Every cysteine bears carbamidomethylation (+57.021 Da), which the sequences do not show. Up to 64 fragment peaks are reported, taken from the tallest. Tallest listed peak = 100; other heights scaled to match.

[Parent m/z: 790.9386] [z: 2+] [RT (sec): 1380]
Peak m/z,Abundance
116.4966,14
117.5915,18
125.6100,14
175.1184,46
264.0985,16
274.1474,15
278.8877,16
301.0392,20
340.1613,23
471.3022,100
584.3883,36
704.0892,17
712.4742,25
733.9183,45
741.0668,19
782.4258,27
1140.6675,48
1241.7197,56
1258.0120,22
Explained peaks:
- 175.12: y1
- 471.30: y4
- 584.39: y5
- 712.47: y6
- 1140.67: y10
- 1241.72: y11
- 733.92: y13++
- 340.16: b3
- 782.43: precursor-NH3++
Putative IDs:
* NPQTGEEIKIPAKR, high
Elemental formula: C68H117N21O22; Precursor mass error: -3.5 ppm; Share of listed intensity explained: 70%; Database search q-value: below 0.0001; Source protein: Viral histone-like protein (hupB, A0A0K2GIF8); Residues: 64-77; Taxon: Nitrospira moscoviensis; Observed mass: 1579.863 Da; Stretches of unproven order: P2-Q3, G5-I8, P11-K13

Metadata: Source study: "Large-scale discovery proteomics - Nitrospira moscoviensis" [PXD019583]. Biological source: Nitrospira moscoviensis. Recorded for this sample: run type: fraction series; strain: M-1; genome: NZ_CP011801.1; material: cells; medium: NOB mineral salts medium with nitrite; setting: membrane bioreactor, steady state; extract: soluble protein fraction, high pH reversed-phase fractionated; fraction: high pH fraction 8. Protease for the digest: trypsin. Recorded on Q Exactive.